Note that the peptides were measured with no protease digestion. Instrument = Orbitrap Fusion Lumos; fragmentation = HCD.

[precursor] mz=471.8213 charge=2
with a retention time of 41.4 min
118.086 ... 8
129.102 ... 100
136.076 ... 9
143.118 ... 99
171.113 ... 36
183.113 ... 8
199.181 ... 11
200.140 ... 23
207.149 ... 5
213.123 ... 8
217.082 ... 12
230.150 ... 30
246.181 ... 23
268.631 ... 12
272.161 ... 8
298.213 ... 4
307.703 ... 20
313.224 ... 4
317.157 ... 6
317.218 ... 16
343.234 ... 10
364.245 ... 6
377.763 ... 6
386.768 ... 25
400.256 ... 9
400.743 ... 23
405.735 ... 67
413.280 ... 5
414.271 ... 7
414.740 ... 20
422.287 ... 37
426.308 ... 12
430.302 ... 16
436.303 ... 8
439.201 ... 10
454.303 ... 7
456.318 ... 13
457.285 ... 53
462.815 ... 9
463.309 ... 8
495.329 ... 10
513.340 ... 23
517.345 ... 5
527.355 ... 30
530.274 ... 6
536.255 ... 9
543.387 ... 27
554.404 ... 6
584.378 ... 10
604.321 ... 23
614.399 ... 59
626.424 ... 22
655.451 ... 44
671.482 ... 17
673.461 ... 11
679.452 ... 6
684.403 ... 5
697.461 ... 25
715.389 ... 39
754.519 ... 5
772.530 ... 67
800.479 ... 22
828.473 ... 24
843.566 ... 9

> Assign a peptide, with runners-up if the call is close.
AVTKIIAKV
ID confidence: high, 99%

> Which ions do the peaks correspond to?
y1 = 118.086; a2 = 143.118; b2 = 171.113; y2 = 246.181; b3 = 272.161; internal IIA = 298.213; internal IAK = 313.224; y3 = 317.218; internal TKI = 343.234; y7-H2O++ = 377.763; y7++ = 386.768; b4 = 400.256; b8++ = 413.280; internal KIIA = 426.308; y4 = 430.302; y8++ = 436.303; internal TKII = 456.318; precursor-H2O++ = 462.815; precursor-NH3++ = 463.309; b5-H2O = 495.329; b5 = 513.340; y5 = 543.387; b6 = 626.424; y6 = 671.482; b7-H2O = 679.452; b7 = 697.461; y7-H2O = 754.519; y7 = 772.530

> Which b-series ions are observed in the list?
b2, b3, b4, b5, b6, b7 and b8.

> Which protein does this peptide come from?
Alpha-aminoadipic semialdehyde dehydrogenase (ALDH7A1, P49419), residues 229 to 237.

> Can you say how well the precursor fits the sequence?
Since the calculated m/z is 471.8210, the error works out to +0.7 ppm.

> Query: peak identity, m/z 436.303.
Assignment for m/z 436.303: y8++, i.e. the last 8 residues (VTKIIAKV), charge 2+.